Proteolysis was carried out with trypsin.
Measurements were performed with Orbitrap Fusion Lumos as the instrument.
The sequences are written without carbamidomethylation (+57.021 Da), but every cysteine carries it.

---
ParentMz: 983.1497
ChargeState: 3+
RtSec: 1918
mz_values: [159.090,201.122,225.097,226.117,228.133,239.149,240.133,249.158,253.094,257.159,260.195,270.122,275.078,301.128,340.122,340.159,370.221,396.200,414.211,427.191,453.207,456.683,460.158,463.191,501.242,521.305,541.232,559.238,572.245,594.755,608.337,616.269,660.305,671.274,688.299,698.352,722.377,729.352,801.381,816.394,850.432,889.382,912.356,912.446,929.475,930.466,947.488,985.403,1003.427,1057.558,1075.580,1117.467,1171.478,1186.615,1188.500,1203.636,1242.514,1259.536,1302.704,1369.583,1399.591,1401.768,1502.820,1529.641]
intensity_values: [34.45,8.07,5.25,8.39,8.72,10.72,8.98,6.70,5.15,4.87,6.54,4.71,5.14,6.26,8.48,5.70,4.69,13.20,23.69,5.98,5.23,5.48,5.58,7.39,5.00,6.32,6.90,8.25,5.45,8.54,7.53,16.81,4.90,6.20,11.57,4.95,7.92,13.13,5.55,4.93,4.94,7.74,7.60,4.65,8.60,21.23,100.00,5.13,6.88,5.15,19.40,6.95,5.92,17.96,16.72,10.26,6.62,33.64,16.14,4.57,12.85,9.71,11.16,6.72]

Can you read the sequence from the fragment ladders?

The precursor ion (m/z 983.1497, charge 3+) has a neutral mass of 2946.427 Da.

Here is the y series, read from the C-terminus and starting from water plus a proton (19.018):
y2 260.195: +241.177 = possibly K + L/I
y4 521.305: +261.110 = possibly F + N
y5 608.337: +87.032 = S
y6 722.377: +114.040 = N
y7 850.432: +128.055 = Q
y8 947.488: +97.056 = P
y9 1075.580: +128.092 = K
y10 1203.636: +128.056 = Q
y11 1302.704: +99.068 = V
y12 1401.768: +99.064 = V
y13 1502.820: +101.052 = T
Delta (MH+ - last y): 1444.61 = a gap of unknown composition

Starting from a proton (1.007), the b series reads from the N-terminus:
b? 414.211: +413.204 = a gap of unknown composition
b? 501.242: +87.031 = S
b? 616.269: +115.027 = D
b? 729.352: +113.083 = L/I
b? 889.382: +160.030 = C(+57.02)
b? 1003.427: +114.045 = N
b? 1117.467: +114.040 = N
b? 1188.500: +71.033 = A
b? 1259.536: +71.036 = A

From b 1259.536, y 1502.820 and the neutral mass: 186.09 = W

Putting the steps together: {413.204}SDLCNNAAWTVVQKPQNS{261.110}{241.177}. This is not a full sequence. L = Leu or Ile.

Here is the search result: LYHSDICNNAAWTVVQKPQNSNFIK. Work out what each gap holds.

Gap 413.204 -> LYH (413.206)
Gap 261.110 -> NF (261.111)
Gap 241.177 -> IK (241.179)
The peptide's calculated mass is 2946.445 Da.

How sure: 99%
Identified fragments:
- y2, 260.195
- y4, 521.305
- y5, 608.337
- y6, 722.377
- y7, 850.432
- y8, 947.488
- y9, 1075.580
- y10, 1203.636
- y11, 1302.704
- y12, 1401.768
- y13, 1502.820
- b3, 414.211
- b4, 501.242
- b5, 616.269
- b6, 729.352
- b7, 889.382
- b8, 1003.427
- b9, 1117.467
- b9 2+, 559.238
- b10, 1188.500
- b10 2+, 594.755
- b11, 1259.536
- y8-H2O, 929.475
- y8-NH3, 930.466
- y10-NH3, 1186.615
- b3-H2O, 396.200
- b8-H2O, 985.403
- b10-NH3, 1171.478
- b11-NH3, 1242.514
- b13-NH3, 1529.641
- a2, 249.158
- internal TV, 201.122
- internal HS, 225.097
- internal PQ, 226.117
- internal VQ, 228.133
- internal QK, 257.159
- internal CN, 275.078
- internal YH, 301.128
- internal HSD, 340.122
- internal PQN, 340.159
- internal PQNS, 427.191
- internal HSDI, 453.207
- internal CNNA, 460.158
- internal NSNF, 463.191
- internal PQNSN, 541.232
- internal PQNSNF, 688.299
- imm W, 159.090